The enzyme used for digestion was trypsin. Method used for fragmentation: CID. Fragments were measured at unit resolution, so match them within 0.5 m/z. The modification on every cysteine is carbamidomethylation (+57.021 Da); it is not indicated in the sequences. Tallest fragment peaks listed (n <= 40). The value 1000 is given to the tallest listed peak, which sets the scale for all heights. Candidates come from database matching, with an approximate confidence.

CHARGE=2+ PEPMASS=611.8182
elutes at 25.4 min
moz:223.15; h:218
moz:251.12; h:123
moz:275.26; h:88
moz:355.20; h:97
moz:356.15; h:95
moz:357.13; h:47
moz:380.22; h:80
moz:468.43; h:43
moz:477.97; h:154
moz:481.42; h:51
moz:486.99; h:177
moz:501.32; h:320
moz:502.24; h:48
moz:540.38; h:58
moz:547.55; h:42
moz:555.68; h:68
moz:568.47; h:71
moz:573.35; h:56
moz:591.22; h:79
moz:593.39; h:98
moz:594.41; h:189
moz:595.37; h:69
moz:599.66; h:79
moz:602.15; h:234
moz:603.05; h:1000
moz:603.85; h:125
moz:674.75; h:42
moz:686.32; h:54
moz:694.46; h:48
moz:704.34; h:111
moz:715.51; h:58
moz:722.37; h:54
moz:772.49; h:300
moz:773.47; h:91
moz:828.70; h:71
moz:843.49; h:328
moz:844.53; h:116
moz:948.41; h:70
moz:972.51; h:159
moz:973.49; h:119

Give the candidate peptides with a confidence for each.
SYEAGTLPEKK
Estimated probability: 99%

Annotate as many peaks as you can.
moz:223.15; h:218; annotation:a2
moz:251.12; h:123; annotation:b2
moz:275.26; h:88; annotation:y2
moz:355.20; h:97; annotation:n/a
moz:356.15; h:95; annotation:n/a
moz:357.13; h:47; annotation:n/a
moz:380.22; h:80; annotation:b3
moz:468.43; h:43; annotation:n/a
moz:477.97; h:154; annotation:y9-H2O++
moz:481.42; h:51; annotation:n/a
moz:486.99; h:177; annotation:y9++
moz:501.32; h:320; annotation:y4
moz:502.24; h:48; annotation:y4 isotope
moz:540.38; h:58; annotation:n/a
moz:547.55; h:42; annotation:n/a
moz:555.68; h:68; annotation:n/a
moz:568.47; h:71; annotation:y10++
moz:573.35; h:56; annotation:n/a
moz:591.22; h:79; annotation:b6-H2O
moz:593.39; h:98; annotation:n/a
moz:594.41; h:189; annotation:n/a
moz:595.37; h:69; annotation:n/a
moz:599.66; h:79; annotation:n/a
moz:602.15; h:234; annotation:n/a
moz:603.05; h:1000; annotation:p-H2O++
moz:603.85; h:125; annotation:n/a
moz:674.75; h:42; annotation:n/a
moz:686.32; h:54; annotation:n/a
moz:694.46; h:48; annotation:n/a
moz:704.34; h:111; annotation:b7-H2O
moz:715.51; h:58; annotation:y6
moz:722.37; h:54; annotation:b7
moz:772.49; h:300; annotation:y7
moz:773.47; h:91; annotation:y7 isotope
moz:828.70; h:71; annotation:n/a
moz:843.49; h:328; annotation:y8
moz:844.53; h:116; annotation:y8 isotope
moz:948.41; h:70; annotation:b9
moz:972.51; h:159; annotation:y9
moz:973.49; h:119; annotation:y9 isotope

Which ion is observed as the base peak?
The peak at m/z 603.05 belongs to p-H2O++, i.e. the whole peptide after loss of water.

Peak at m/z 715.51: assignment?
You are looking at y6 at m/z 715.51, which corresponds to the last 6 residues (TLPEKK), charge 1+.

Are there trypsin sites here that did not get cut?
It contains 1, located after K10.